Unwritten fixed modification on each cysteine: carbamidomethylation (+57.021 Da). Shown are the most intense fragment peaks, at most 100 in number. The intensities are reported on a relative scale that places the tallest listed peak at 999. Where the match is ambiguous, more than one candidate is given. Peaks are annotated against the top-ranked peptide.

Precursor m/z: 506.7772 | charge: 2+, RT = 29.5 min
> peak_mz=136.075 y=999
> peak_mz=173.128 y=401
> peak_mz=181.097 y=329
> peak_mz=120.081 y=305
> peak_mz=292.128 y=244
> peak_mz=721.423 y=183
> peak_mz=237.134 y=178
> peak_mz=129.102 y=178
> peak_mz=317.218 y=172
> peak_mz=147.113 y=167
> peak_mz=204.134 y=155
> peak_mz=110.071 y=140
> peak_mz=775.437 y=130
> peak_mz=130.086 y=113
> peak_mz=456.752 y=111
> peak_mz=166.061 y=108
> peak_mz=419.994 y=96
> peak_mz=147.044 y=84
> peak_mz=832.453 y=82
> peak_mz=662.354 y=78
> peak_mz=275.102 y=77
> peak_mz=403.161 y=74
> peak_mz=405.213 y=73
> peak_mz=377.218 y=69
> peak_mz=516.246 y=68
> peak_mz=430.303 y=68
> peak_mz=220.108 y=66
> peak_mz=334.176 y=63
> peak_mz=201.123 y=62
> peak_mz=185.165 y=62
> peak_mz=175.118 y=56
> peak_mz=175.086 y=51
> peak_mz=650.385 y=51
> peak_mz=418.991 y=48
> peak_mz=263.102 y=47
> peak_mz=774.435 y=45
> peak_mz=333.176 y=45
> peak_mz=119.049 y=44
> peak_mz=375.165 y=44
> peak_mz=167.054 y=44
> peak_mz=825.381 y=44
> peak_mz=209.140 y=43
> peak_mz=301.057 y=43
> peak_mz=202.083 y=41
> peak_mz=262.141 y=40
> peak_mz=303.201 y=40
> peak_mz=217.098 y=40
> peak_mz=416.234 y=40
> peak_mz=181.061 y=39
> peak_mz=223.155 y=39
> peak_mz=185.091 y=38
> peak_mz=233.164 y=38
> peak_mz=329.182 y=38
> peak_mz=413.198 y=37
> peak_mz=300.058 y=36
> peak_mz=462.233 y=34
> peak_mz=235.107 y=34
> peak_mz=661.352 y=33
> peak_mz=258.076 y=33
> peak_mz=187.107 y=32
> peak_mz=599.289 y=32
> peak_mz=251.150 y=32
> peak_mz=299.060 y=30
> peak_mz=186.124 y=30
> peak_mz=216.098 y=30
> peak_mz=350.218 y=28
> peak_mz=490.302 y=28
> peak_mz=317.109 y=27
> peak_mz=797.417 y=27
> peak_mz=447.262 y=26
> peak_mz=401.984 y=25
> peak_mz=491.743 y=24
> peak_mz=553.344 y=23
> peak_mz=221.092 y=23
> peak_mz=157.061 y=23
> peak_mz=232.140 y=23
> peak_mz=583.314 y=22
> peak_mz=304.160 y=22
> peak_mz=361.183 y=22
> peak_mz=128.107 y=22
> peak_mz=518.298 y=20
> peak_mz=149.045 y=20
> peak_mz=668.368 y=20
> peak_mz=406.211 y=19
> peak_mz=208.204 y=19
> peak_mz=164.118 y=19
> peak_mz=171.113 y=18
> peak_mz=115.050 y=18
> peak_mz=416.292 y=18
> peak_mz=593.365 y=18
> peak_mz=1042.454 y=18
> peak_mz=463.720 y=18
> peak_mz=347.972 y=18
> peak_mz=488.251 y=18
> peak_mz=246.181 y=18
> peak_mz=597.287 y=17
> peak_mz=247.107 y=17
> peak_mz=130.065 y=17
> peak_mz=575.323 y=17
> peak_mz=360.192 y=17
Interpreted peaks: [(129.102, "y(1)-H2O"), (130.086, "y(1)-NH3"), (136.075, "immonium Y"), (147.113, "y(1)"), (186.124, "y(2)-H2O"), (187.107, "y(2)-NH3"), (204.134, "y(2)"), (275.102, "b(2)-NH3"), (292.128, "b(2)"), (317.218, "y(3)"), (334.176, "internal GYL"), (403.161, "b(4)-NH3"), (405.213, "internal AGYL"), (430.303, "y(4)"), (447.262, "internal GYLL"), (593.365, "y(5)"), (650.385, "y(6)"), (721.423, "y(7)"), (832.453, "y(8)-NH3")]
Candidate: YQAGYLLGK [65%] / YQAGYLIGK [30%]
Leucine and isoleucine cannot be told apart here.
Measured neutral mass: 1011.540 Da

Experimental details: The enzyme used for digestion was trypsin. Which instrument and fragmentation? Q Exactive and HCD.